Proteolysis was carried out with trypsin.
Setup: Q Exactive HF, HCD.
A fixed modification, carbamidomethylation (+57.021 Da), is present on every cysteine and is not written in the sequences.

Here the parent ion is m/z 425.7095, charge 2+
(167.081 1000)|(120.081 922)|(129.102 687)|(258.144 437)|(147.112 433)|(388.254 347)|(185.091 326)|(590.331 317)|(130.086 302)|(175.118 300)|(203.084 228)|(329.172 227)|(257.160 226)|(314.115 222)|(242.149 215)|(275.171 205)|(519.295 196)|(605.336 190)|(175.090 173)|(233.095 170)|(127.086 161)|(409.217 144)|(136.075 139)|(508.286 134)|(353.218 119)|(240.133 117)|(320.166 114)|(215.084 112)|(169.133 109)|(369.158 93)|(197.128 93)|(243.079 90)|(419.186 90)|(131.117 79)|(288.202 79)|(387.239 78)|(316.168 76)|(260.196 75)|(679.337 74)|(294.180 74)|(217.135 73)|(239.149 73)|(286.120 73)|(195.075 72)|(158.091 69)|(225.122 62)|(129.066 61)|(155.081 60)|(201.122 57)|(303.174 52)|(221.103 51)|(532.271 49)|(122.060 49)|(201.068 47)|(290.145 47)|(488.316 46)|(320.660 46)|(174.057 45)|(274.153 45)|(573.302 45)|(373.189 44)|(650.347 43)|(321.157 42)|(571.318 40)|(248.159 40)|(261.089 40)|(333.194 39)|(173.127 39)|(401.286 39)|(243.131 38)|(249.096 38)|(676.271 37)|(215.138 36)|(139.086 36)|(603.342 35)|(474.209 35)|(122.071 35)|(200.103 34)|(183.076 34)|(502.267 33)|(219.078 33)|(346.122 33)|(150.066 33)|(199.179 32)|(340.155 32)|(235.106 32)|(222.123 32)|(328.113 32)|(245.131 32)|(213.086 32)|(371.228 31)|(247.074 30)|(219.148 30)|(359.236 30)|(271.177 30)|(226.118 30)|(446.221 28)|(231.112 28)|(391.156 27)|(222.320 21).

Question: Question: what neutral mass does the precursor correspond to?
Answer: First m/z − 1.00728, then × 2: 849.404 Da.

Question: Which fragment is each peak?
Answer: 147.112 is y(1) +K, 275.171 is y(2) +Q, 388.254 is y(3) +L, 519.295 is y(4) +M, 590.331 is y(5) +A, 261.089 is b(2) +EM, 129.102 is y(1)-H2O, 130.086 is y(1)-NH3, 257.160 is y(2)-H2O, 258.144 is y(2)-NH3, 371.228 is y(3)-NH3, 502.267 is y(4)-NH3, 573.302 is y(5)-NH3, 243.079 is b(2)-H2O, 314.115 is b(3)-H2O, 233.095 is a(2), 316.168 is int AML, 373.189 is int MLQ

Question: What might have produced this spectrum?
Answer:
1. EMAMLQK, probability 99%

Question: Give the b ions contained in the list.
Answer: b2.

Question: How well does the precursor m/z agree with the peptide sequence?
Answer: With a calculated m/z of 425.7117, the error comes to -5.2 ppm.